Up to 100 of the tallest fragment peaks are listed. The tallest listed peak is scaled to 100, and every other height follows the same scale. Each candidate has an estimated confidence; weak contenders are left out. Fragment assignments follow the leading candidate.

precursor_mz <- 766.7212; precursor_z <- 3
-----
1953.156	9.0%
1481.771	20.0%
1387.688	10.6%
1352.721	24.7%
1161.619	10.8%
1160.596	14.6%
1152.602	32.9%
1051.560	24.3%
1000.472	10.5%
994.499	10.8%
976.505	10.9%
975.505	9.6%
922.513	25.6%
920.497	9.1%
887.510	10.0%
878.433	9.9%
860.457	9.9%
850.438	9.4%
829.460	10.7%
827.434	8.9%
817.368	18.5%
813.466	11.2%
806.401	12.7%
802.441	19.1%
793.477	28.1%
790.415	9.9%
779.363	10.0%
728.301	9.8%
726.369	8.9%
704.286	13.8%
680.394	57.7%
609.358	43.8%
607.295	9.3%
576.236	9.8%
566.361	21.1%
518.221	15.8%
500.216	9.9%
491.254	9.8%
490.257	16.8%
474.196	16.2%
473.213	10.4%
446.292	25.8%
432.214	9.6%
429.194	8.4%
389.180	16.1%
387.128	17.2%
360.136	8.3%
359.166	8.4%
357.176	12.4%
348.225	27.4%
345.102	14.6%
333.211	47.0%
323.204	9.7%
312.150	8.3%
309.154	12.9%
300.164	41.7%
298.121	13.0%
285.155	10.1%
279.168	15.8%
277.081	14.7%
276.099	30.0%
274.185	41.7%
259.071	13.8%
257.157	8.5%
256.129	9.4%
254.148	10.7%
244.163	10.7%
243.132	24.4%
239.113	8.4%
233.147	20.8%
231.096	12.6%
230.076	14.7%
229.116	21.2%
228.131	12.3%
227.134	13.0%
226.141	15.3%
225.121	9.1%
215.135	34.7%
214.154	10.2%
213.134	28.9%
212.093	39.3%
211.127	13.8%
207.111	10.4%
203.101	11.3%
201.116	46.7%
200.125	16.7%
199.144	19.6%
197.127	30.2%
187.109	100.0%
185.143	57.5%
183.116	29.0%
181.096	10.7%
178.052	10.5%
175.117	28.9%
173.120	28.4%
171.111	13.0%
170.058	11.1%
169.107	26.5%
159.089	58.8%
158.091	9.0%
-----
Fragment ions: y5 680.394, y2 333.211, y4 609.358, y3-NH3²⁺ 215.135, y9 1152.602, y6 793.477, y3 446.292, y7 922.513, y11 1352.721, y8 1051.560, y12 1481.771, b7 817.368, M(+15.99)QI internal 389.180, LEM(+15.99)Q internal 518.221, b6 704.286, b5 576.236, b4 429.194, TEE internal 360.136
Best match: ADLEM(+15.99)QIESLTEELAYLK(+58.01)K, 45% or ADLEM(+15.99)QIESLTEELAYLKK(+58.01), 25%
Positional isomers that this scan does not fully resolve.

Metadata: Organism: Mus musculus. Recorded for this sample: extract: anti-Kv1.2 immunoprecipitate (CHAPS-solubilised). Digestion was done with trypsin. For these measurements the instrument was Q Exactive.